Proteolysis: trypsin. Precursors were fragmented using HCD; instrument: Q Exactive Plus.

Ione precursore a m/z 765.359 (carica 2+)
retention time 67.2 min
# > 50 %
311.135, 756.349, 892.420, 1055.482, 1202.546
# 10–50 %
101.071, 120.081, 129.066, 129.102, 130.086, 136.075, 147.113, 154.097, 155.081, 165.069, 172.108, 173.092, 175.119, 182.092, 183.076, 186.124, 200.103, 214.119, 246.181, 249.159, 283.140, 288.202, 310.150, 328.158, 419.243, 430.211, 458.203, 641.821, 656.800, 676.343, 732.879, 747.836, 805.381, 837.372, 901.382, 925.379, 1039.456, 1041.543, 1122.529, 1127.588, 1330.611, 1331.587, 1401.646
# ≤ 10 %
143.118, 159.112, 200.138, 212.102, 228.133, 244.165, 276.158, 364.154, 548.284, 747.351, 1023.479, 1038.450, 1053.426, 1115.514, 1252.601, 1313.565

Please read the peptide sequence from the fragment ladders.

From precursor m/z 765.359 and charge 2+, the neutral mass comes to 1528.703 Da.

From the C-terminus, the y series, with water plus one proton (19.018) as its origin:
y1 175.119: +156.101 = R
y2 288.202: +113.083 = L/I
y3 419.243: +131.041 = M
y4 548.284: +129.041 = E
y5 676.343: +128.059 = Q
y6 805.381: +129.038 = E
y7 892.420: +87.039 = S
y8 1055.482: +163.062 = Y
y9 1202.546: +147.064 = F
y10 1330.611: +128.065 = Q
y11 1401.646: +71.035 = A
Final y -> MH+: 128.06 = Q

b-ion ladder, read starting at the N-terminus, from a single proton (1.007):
b2 200.103: +199.096 = perhaps A + Q (order unknown)
b3 328.158: +128.055 = Q

The matching peptide is QAQFYSEQEMLR; 1528.698 Da is its calculated mass. Note that the steps do not separate L from I.

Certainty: secure
Annotated peaks:
101.07 → a1
120.08 → imm(F)
136.08 → imm(Y)
172.11 → a2
175.12 → y1
182.09 → b2-H2O
183.08 → b2-NH3
200.10 → b2
288.20 → y2
310.15 → b3-H2O
311.14 → b3-NH3
328.16 → b3
419.24 → y3
458.20 → b4-NH3
548.28 → y4
656.80 → y10-H2O++
676.34 → y5
756.35 → prec-H2O++
805.38 → y6
892.42 → y7
1038.45 → y8-NH3
1039.46 → y8-NH3 13C
1055.48 → y8
1202.55 → y9
1330.61 → y10
1401.65 → y11